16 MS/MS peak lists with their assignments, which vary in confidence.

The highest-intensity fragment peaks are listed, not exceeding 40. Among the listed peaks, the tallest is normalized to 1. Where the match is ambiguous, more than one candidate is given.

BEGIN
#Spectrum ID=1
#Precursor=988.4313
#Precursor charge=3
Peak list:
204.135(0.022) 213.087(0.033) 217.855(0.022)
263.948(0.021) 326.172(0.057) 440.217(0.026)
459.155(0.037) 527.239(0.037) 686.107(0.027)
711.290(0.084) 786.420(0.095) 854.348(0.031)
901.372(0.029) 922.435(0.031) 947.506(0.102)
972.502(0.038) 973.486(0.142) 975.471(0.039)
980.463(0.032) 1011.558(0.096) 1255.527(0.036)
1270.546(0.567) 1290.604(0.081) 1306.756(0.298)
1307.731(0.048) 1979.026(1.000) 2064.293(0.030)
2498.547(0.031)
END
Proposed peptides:
#1 HTTPNC[+57.0215]PIDMSPDLNPSSGAQSYDSSGK (about even)
Precursor neutral mass: 2962.272 Da
Ion assignments: y2 = 204.135; y13 = 1270.546; b6 = 711.290; y8-NH3 = 854.348; y24-NH3++ = 1255.527; internal PID = 326.172; internal PDLN = 440.217

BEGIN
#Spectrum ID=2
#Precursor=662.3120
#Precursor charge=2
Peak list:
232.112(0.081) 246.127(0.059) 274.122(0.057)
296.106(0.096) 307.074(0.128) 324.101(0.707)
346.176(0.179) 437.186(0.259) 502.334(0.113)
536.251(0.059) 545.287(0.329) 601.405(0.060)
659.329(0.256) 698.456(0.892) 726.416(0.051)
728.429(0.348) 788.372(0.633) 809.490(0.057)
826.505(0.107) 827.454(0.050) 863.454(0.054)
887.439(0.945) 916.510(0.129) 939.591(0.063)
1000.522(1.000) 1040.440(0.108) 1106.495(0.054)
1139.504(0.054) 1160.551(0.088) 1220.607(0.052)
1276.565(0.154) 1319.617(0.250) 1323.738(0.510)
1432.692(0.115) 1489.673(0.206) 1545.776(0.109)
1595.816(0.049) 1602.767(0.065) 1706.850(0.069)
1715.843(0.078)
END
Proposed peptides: unknown
Precursor neutral mass: 1322.609 Da

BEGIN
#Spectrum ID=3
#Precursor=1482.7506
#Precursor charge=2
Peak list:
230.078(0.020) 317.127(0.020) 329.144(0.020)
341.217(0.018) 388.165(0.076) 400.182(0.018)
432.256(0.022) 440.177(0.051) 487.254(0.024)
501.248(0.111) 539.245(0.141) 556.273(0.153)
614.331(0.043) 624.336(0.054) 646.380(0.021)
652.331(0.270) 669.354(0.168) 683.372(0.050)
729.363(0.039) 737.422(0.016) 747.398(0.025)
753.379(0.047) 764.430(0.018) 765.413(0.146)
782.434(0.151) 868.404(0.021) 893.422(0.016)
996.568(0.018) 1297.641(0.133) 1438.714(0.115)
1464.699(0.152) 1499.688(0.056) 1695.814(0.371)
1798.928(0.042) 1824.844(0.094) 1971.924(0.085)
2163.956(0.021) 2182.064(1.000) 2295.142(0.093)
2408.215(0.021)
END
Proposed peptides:
#1 DNVAGVLLPIFEPVSDGTNSYELTGLSR with an M+1 precursor (highly likely)
Precursor neutral mass: 2963.487 Da (M+1 peak)
Ion assignments: y4 = 432.256; y6 = 646.380; y12 = 1297.641; y14 = 1499.688; y16 = 1695.814; y17 = 1824.844; y18 = 1971.924; y20 = 2182.064; y21 = 2295.142; y22 = 2408.215; b2 = 230.078; b3 = 329.144; b4 = 400.182; b6 = 556.273; b7 = 669.354; b8 = 782.434; b5-NH3 = 440.177; b6-NH3 = 539.245; b7-NH3 = 652.331; b8-H2O = 764.430; b8-NH3 = 765.413; internal AGVL = 341.217; internal PIFE = 487.254; internal PIFEPV = 683.372

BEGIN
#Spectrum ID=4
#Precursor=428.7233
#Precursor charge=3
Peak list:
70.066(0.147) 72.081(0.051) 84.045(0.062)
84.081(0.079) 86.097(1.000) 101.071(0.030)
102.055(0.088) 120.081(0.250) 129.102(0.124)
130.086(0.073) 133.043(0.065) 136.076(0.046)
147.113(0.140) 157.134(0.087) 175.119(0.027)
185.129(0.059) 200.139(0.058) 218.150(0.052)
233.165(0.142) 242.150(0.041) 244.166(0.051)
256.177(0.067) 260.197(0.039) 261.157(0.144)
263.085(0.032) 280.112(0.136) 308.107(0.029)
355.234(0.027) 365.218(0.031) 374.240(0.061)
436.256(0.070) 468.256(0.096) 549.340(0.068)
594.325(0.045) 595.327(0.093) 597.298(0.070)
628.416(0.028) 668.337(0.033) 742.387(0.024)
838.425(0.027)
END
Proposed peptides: no peptide assigned
Precursor neutral mass: 1283.148 Da

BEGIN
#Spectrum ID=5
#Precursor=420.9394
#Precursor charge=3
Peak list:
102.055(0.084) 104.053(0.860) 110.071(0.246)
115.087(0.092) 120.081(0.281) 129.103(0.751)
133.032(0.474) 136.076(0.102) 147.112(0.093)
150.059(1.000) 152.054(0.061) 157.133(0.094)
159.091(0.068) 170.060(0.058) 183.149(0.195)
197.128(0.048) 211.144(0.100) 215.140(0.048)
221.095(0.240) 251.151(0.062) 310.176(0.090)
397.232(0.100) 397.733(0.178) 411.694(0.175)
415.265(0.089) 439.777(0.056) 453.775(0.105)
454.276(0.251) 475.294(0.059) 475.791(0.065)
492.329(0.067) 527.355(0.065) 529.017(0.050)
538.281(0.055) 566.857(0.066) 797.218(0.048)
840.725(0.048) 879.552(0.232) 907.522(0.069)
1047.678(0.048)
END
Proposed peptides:
#1 KKISNIGIFLK (less likely)
Precursor neutral mass: 1259.796 Da
Ion assignments: y1 = 147.112; y10++ = 566.857; b2++ = 129.103; parent-NH3+++ = 415.265; imm(F) = 120.081

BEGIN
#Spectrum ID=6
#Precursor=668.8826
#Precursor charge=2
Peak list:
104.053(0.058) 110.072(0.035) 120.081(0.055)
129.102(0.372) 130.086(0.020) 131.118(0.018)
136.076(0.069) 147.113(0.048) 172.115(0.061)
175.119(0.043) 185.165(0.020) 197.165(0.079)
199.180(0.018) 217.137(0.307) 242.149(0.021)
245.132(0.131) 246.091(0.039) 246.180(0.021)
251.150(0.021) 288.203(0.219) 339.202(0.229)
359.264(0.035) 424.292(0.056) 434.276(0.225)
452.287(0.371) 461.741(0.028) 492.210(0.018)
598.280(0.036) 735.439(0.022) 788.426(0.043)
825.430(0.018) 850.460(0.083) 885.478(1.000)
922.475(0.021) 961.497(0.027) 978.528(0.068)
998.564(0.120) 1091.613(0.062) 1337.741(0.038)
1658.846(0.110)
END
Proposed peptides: no reliable match
Precursor neutral mass: 1335.751 Da

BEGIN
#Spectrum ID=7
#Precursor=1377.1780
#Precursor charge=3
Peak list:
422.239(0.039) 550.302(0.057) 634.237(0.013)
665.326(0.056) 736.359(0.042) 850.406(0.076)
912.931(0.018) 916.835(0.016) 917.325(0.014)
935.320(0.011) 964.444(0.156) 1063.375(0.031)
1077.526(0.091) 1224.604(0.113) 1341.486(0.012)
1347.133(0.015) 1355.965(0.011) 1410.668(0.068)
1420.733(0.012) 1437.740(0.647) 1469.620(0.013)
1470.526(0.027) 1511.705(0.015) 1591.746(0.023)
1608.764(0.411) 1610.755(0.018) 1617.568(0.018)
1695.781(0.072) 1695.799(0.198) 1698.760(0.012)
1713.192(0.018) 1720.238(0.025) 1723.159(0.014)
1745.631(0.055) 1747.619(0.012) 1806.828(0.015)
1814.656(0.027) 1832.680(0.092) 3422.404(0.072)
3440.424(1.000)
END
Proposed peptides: no peptide assigned
Precursor neutral mass: 4128.512 Da

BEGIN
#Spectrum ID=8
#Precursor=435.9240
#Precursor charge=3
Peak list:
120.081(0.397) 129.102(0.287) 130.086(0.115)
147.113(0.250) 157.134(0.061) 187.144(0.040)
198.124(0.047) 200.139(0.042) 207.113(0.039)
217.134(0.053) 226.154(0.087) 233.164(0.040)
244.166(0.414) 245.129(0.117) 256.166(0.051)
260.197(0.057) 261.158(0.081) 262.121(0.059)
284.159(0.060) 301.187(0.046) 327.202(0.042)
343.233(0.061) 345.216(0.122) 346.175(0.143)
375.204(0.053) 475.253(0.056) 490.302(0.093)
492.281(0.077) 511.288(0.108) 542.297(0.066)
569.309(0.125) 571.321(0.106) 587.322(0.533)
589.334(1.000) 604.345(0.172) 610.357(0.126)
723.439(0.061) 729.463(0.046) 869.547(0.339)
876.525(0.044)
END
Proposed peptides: none found
Precursor neutral mass: 1304.750 Da

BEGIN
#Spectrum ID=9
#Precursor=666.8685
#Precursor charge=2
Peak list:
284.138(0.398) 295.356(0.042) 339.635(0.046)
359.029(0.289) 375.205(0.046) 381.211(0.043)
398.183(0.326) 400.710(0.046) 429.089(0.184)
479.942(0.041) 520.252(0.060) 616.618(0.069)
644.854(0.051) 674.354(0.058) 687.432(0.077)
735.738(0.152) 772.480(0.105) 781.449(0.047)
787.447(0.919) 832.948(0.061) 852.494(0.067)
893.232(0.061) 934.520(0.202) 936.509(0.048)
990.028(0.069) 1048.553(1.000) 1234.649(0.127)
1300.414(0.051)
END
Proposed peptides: unidentified
Precursor neutral mass: 1331.722 Da

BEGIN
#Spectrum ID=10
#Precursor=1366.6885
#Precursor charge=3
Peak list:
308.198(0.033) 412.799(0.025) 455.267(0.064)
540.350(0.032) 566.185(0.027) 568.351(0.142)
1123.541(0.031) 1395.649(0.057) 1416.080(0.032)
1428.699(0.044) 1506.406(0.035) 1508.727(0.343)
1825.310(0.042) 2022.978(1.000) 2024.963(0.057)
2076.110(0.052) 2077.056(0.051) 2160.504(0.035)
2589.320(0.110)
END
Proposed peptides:
#1 DDNLLMLVHSQELPPIFIPPDAFGTTLYNEWLAEAK (about even)
Precursor neutral mass: 4097.044 Da
Ion assignments: y9 = 1123.541; y18 = 2022.978; b12 = 1395.649; b13 = 1508.727; b18 = 2076.110; internal LPP = 308.198; internal PPIF = 455.267; internal PPIFI = 568.351

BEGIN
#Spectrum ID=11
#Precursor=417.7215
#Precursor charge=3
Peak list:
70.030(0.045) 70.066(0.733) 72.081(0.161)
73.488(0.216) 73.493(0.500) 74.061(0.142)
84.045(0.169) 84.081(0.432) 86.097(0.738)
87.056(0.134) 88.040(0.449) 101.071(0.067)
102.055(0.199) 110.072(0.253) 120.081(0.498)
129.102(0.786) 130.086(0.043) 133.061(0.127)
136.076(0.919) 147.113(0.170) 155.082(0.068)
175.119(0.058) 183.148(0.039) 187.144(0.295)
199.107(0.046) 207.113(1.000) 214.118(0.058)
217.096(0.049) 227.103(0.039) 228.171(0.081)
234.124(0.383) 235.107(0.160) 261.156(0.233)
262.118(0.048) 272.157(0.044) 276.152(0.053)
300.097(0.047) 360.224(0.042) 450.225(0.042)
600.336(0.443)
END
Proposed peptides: none found
Precursor neutral mass: 1250.143 Da

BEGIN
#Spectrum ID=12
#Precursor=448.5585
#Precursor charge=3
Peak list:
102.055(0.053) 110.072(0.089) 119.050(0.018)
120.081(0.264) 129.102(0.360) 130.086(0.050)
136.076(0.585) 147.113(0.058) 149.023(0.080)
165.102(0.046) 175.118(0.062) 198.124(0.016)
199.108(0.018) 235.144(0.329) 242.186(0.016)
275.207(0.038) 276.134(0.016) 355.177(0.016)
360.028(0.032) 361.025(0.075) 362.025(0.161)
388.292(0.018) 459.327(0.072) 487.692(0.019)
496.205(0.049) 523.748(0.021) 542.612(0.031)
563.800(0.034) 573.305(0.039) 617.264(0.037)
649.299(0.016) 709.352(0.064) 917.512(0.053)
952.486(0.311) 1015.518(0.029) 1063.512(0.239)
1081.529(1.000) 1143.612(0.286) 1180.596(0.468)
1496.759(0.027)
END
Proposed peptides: no reliable match
Precursor neutral mass: 1342.654 Da

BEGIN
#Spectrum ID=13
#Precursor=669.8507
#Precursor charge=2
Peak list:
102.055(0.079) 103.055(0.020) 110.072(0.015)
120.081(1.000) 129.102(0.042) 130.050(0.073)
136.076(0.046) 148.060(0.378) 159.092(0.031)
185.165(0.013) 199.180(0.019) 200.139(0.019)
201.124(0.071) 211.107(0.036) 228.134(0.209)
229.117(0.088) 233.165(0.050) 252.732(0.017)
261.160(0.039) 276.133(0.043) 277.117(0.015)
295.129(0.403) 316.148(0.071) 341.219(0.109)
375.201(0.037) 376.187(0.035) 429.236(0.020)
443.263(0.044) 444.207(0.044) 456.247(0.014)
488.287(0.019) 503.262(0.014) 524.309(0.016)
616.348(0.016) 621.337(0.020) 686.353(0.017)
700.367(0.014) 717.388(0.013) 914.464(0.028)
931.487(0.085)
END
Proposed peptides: no peptide assigned
Precursor neutral mass: 1337.687 Da

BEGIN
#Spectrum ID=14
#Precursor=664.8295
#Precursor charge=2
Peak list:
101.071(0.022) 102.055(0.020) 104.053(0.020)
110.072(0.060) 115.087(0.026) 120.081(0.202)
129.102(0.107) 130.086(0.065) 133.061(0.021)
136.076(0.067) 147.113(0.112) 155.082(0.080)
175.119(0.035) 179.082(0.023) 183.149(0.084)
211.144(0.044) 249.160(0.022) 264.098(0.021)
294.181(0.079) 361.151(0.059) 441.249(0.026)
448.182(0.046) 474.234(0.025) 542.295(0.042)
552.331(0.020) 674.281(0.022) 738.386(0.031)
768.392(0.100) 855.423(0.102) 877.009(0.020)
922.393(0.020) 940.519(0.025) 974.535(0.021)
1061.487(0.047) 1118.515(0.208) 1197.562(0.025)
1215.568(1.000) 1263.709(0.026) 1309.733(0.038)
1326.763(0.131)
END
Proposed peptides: unknown
Precursor neutral mass: 1327.644 Da

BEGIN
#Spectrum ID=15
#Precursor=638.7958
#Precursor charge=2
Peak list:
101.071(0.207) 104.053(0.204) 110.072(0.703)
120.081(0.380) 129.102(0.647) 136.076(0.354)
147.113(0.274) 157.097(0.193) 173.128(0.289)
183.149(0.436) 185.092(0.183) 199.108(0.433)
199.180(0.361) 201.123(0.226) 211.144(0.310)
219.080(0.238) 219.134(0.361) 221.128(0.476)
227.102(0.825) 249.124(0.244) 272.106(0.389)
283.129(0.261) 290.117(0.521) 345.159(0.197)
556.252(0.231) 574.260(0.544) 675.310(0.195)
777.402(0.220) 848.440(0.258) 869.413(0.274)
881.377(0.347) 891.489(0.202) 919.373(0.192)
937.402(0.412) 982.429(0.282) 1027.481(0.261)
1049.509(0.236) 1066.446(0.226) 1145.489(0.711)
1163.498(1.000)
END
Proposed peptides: unassigned
Precursor neutral mass: 1275.577 Da

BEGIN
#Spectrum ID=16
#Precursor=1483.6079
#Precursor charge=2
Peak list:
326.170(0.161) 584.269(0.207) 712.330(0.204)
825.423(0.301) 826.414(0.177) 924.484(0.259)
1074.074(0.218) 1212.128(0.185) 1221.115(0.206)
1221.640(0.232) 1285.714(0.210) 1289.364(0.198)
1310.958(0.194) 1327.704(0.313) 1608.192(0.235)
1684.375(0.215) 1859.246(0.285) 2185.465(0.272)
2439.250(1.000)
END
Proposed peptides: unassigned
Precursor neutral mass: 2965.201 Da

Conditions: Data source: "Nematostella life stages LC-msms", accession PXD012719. The sample analysed here came from Nematostella vectensis. The proteins had been digested by trypsin. Data acquired on Q Exactive. Processing: isotope clusters collapsed and converted to charge 1; other peaks left as measured.